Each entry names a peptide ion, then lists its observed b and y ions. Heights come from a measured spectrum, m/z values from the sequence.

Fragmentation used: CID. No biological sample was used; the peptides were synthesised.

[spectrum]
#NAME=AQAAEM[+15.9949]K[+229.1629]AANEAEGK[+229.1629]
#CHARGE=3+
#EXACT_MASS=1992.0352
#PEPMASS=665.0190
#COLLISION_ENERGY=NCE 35
mz	relative abundance	annotation
271.140	0.010	b3
342.177	0.010	b4
376.276	0.040	y1
381.713	0.020	y5++
433.297	0.220	y2
471.220	0.030	b5
474.253	0.010	y7++
488.260	0.060	b7++
509.772	0.020	y8++
523.779	0.100	b8++
559.297	0.190	b9++
562.340	0.240	y3
616.319	0.150	b10++
618.255	0.070	b6
633.377	1.000	y4
680.840	0.180	b11++
688.401	0.100	y9++
716.359	0.170	b12++
761.919	0.030	y10++
762.419	0.110	y5
780.880	0.170	b13++
809.391	0.040	b14++
826.440	0.060	y11++
861.958	0.050	y12++
876.462	0.120	y6
897.477	0.100	y13++
947.500	0.050	y7
1018.537	0.020	y8
1046.550	0.010	b8
1117.587	0.010	b9

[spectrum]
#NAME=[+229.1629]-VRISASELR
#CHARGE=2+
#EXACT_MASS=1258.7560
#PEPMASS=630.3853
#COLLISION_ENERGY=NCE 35
mz	relative abundance	annotation
288.203	0.830	y2
329.239	0.040	b1
331.677	0.010	y6++
417.246	0.010	y3
422.266	0.010	b6++
466.270	0.030	y8++
485.340	0.060	b2
486.787	0.080	b7++
504.278	0.020	y4
543.329	0.080	b8++
575.315	0.030	y5
598.424	0.090	b3
662.347	0.050	y6
685.456	0.010	b4
756.493	0.030	b5
775.431	0.110	y7
843.525	0.080	b6
931.532	0.020	y8
972.568	1.000	b7
1085.652	0.210	b8

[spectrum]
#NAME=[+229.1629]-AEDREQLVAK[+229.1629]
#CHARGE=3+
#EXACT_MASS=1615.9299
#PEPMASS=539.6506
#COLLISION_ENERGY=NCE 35
mz	relative abundance	annotation
188.642	0.022	y1++
273.694	0.044	y3++
301.207	0.111	b1
351.193	0.222	b4++
376.276	0.378	y1
415.714	0.244	b5++
430.250	0.556	b2
447.313	1.000	y2
458.787	0.044	y6++
479.743	0.267	b6++
545.277	0.444	b3
546.381	0.578	y3
585.819	0.311	b8++
594.351	0.667	y8++
621.338	0.111	b9++
658.872	0.133	y9++
659.465	0.378	y4
701.378	0.022	b4
787.524	0.111	y5
830.421	0.044	b5
916.567	0.133	y6
1170.632	0.022	b8

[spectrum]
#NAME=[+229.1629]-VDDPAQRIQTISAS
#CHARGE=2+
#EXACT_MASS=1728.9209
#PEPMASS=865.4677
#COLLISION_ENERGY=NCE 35
mz	relative abundance	annotation
329.239	0.030	b1
444.266	0.200	b2
506.275	0.010	b7++
559.292	0.860	b3
626.846	0.040	b9++
677.370	0.080	b10++
719.393	0.040	y7
727.382	0.020	b5
733.912	0.170	b11++
777.428	0.150	b12++
812.946	0.200	b13++
855.441	0.020	b6
875.495	0.020	y8
1011.542	0.010	b7
1124.626	0.010	b8
1171.643	1.000	y11
1252.685	0.010	b9
1286.670	0.120	y12
1401.697	0.030	y13

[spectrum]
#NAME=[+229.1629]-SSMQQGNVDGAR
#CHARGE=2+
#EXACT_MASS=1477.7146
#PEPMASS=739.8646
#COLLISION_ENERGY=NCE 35
mz	relative abundance	annotation
246.156	0.010	y2
303.178	0.460	y3
317.202	0.040	b1
404.234	0.060	b2
418.204	0.020	y4
472.731	0.020	y9++
517.273	0.030	y5
535.275	0.050	b3
631.316	0.030	y6
663.333	0.170	b4
688.337	0.050	y7
791.392	0.110	b5
816.396	0.060	y8
848.413	0.040	b6
944.454	0.050	y9
962.456	0.100	b7
1061.525	0.070	b8
1075.495	0.040	y10
1162.527	0.080	y11
1176.552	1.000	b9
1233.573	0.020	b10
1304.610	0.090	b11

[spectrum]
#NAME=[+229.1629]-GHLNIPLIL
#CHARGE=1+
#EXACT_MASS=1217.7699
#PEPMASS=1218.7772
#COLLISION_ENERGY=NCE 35
mz	relative abundance	annotation
424.251	0.060	b2
537.335	0.100	b3
651.378	0.600	b4
764.462	1.000	b5
861.514	0.030	b6
932.593	0.020	y8
974.598	0.210	b7
1087.682	0.670	b8

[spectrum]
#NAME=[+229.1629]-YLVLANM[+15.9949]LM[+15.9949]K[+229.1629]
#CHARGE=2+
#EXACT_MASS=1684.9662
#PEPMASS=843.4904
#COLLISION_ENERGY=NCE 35
mz	relative abundance	annotation
376.276	0.250	y1
393.234	0.340	b1
506.318	0.640	b2
523.311	0.130	y2
605.386	1.000	b3
636.395	0.120	y3
647.377	0.020	y9++
718.470	0.860	b4
783.431	0.020	y4
789.507	0.660	b5
897.474	0.340	y5
903.550	0.220	b6
968.511	0.450	y6
1050.586	0.120	b7
1081.595	0.510	y7
1163.670	0.130	b8
1180.663	0.260	y8
1293.747	0.190	y9
1310.705	0.130	b9

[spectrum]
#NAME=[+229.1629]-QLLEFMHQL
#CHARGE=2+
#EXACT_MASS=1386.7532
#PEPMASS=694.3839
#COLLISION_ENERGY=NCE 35
mz	relative abundance	annotation
260.160	0.020	y2
358.229	0.020	b1
397.219	0.090	y3
471.313	0.030	b2
515.773	0.010	y8++
528.260	0.030	y4
564.807	0.410	b7++
584.397	0.050	b3
628.837	1.000	b8++
675.328	0.070	y5
713.440	0.130	b4
804.371	0.020	y6
860.508	0.180	b5
917.455	0.020	y7
991.548	0.410	b6
1030.539	0.020	y8
1128.607	0.140	b7

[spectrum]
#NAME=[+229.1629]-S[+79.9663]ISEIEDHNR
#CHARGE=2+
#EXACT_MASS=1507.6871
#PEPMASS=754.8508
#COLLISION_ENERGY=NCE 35
mz	relative abundance	annotation
289.162	0.040	y2
335.649	0.010	y5++
392.191	0.020	y6++
397.169	0.090	b1
426.221	1.000	y3
500.228	0.020	y8++
510.253	0.060	b2
541.248	0.260	y4
556.770	0.030	y9++
597.285	0.030	b3
610.773	0.050	b8++
667.795	0.120	b9++
670.290	0.220	y5
726.327	0.270	b4
783.374	0.210	y6
839.411	0.120	b5
912.417	0.080	y7
968.454	0.160	b6
999.449	0.220	y8
1083.481	0.590	b7
1112.533	0.160	y9
1220.540	0.040	b8
1334.583	0.060	b9

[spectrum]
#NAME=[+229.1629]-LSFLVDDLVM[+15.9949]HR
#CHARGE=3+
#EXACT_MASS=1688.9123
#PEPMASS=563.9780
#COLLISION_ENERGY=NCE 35
mz	relative abundance	annotation
175.119	0.044	y1
230.110	0.044	y3++
279.644	0.074	y4++
312.178	0.147	y2
336.187	0.147	y5++
343.254	0.029	b1
393.700	0.250	y6++
430.286	0.132	b2
451.213	0.250	y7++
459.213	0.368	y3
500.748	0.235	y8++
577.355	0.323	b3
671.366	0.147	y5
674.340	0.015	y11++
690.439	1.000	b4
758.408	0.103	b11++
786.393	0.177	y6
789.507	0.250	b5
901.420	0.382	y7
904.534	0.162	b6
1000.488	0.059	y8
1019.561	0.368	b7
1132.645	0.074	b8
1231.714	0.015	b9

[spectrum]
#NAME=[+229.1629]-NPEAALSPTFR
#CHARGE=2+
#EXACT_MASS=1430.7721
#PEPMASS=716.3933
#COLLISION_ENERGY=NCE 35
mz	relative abundance	annotation
322.187	0.020	y2
344.213	0.600	b1
441.266	0.020	b2
520.288	0.100	y4
570.308	0.250	b3
607.320	0.120	y5
641.346	0.190	b4
720.404	0.030	y6
791.441	0.110	y7
825.467	0.220	b6
862.478	0.290	y8
912.499	0.320	b7
991.521	0.040	y9
1088.573	1.000	y10
1110.599	0.040	b9
1257.668	0.050	b10